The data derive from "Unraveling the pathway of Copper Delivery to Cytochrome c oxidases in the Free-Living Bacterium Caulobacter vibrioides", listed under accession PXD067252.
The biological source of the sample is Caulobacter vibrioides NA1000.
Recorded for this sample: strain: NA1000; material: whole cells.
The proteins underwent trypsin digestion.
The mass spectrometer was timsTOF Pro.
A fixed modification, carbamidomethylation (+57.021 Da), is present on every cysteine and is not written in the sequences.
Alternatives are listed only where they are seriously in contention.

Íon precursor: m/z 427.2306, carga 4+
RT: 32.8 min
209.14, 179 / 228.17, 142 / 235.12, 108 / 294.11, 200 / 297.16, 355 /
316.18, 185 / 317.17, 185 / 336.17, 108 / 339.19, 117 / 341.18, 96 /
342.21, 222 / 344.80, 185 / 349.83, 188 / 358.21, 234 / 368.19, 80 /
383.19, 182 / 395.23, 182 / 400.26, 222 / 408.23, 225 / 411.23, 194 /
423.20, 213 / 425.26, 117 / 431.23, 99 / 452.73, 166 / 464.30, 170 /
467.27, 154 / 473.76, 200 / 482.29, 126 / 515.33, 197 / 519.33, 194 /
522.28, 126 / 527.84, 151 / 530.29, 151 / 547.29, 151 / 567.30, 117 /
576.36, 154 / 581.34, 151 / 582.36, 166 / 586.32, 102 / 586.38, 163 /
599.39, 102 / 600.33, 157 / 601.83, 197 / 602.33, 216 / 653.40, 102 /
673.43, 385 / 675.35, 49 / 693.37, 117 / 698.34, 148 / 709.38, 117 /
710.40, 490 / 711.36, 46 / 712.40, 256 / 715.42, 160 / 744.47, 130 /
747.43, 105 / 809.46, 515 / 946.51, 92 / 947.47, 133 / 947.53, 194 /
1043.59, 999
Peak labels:
ion	m/z
y3 +HLR	425.26
y5 +GV	581.34
y6 +E	710.40
y7 +V	809.46
y8 +H	946.51
y8^2+	473.76
y8^3+	316.18
y9 +P	1043.59
y9^2+	522.28
y6-17	693.37
Candidates: {"EIYVSAPHVEGVHLR": "90%"}
Elemental formula: C77H120N22O22 | Calculated monoisotopic mass: 1704.8948 Da | Bonds covered: 6 of 14 | Species: Caulobacter vibrioides | Observed mass: 1704.893 Da